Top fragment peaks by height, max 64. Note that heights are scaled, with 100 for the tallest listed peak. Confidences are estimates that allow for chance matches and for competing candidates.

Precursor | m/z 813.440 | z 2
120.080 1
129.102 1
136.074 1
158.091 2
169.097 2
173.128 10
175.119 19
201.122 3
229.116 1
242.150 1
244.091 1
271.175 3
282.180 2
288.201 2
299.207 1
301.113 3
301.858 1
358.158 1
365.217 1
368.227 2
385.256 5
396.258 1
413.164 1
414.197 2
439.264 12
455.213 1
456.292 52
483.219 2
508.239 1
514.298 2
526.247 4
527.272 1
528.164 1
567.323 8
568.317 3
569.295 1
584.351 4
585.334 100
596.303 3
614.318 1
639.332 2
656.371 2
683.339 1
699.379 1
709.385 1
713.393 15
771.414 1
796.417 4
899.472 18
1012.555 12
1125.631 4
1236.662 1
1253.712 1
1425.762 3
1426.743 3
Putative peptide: TVGDQLLWGAAEPLR
Posterior probability: 0.99
Modified residues: none
Chemical formula: C73H116N20O22
Theoretical neutral mass: 1624.8573 Da
Explained intensity: 66%
Backbone bonds with an ion: 11 of 14
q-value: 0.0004
Precursor neutral mass: 1624.865 Da
Order not fixed by the main ion series: T1-V2, G3-Q5
What each peak is: 158.091 = y1-NH3+; 173.128 = a2+; 175.119 = y1+; 201.122 = b2+; 242.150 = QL internal; 244.091 = DQ internal; 271.175 = y2-NH3+; 288.201 = y2+; 301.113 = GDQ internal; 368.227 = y3-NH3+; 385.256 = y3+; 414.197 = GDQL internal; 483.219 = b5-H2O+; 514.298 = y4+; 567.323 = y5-H2O+; 585.334 = y5+; 596.303 = b6-H2O+; 614.318 = b6+; 656.371 = y6+; 709.385 = b7-H2O+; 713.393 = y7+; 899.472 = y8+; 1012.555 = y9+; 1125.631 = y10+; 1236.662 = y11-NH3+

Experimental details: Protease for the digest: trypsin. Peptides were fragmented with HCD and the spectra were recorded on Q Exactive.